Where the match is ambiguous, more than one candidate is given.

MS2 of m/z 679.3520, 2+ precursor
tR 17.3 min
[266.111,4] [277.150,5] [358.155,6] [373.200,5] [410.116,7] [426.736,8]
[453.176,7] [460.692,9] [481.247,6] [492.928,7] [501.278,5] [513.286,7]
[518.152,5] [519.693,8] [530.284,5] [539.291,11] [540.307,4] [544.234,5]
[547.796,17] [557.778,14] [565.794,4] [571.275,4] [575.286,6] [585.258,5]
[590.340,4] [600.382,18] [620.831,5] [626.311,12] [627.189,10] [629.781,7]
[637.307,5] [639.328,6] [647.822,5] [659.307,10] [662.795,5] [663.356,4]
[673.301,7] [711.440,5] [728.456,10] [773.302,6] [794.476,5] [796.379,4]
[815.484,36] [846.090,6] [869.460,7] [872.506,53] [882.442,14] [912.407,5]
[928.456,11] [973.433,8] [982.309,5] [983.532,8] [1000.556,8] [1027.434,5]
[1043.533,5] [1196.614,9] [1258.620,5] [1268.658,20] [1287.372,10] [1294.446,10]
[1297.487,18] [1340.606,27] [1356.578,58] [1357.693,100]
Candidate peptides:
* VEEQGSQLRLQA	confident, 99%
PTMs: none | Elemental formula: C56H96N18O21 | Mass error: -7.6 ppm | Matched intensity: 23% | Cleavages seen: 6 of 11 | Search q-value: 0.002 | Precursor neutral mass: 1356.689 Da | Cleavage: one end was not made by the enzyme | Order not fixed by the main ion series: S6-Q7, L8-Q11
Peak assignments:
[266.111,4] [unknown] [277.150,5] [unknown] [358.155,6] [b3] [373.200,5] [unknown] [410.116,7] [unknown] [426.736,8] [unknown]
[453.176,7] [unknown] [460.692,9] [unknown] [481.247,6] [unknown] [492.928,7] [unknown] [501.278,5] [unknown] [513.286,7] [unknown]
[518.152,5] [unknown] [519.693,8] [unknown] [530.284,5] [unknown] [539.291,11] [unknown] [540.307,4] [unknown] [544.234,5] [unknown]
[547.796,17] [unknown] [557.778,14] [unknown] [565.794,4] [unknown] [571.275,4] [unknown] [575.286,6] [unknown] [585.258,5] [unknown]
[590.340,4] [unknown] [600.382,18] [y5] [620.831,5] [unknown] [626.311,12] [b11-NH3++] [627.189,10] [unknown] [629.781,7] [unknown]
[637.307,5] [unknown] [639.328,6] [unknown] [647.822,5] [unknown] [659.307,10] [unknown] [662.795,5] [unknown] [663.356,4] [unknown]
[673.301,7] [unknown] [711.440,5] [unknown] [728.456,10] [unknown] [773.302,6] [unknown] [794.476,5] [unknown] [796.379,4] [unknown]
[815.484,36] [y7] [846.090,6] [unknown] [869.460,7] [unknown] [872.506,53] [y8] [882.442,14] [unknown] [912.407,5] [unknown]
[928.456,11] [unknown] [973.433,8] [unknown] [982.309,5] [unknown] [983.532,8] [y9-NH3] [1000.556,8] [y9] [1027.434,5] [unknown]
[1043.533,5] [unknown] [1196.614,9] [unknown] [1258.620,5] [y11] [1268.658,20] [b11] [1287.372,10] [unknown] [1294.446,10] [unknown]
[1297.487,18] [unknown] [1340.606,27] [unknown] [1356.578,58] [unknown] [1357.693,100] [unknown]

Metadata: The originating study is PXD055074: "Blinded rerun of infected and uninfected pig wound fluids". The analysed material came from Sus scrofa domesticus. Experimental condition: material: wound fluid from dressing; time: 24 hours post infection (day 1); extract: endogenous peptides (30 kDa filtrate). Proteolysis: trypsin. Tandem mass spectra were obtained on timsTOF HT.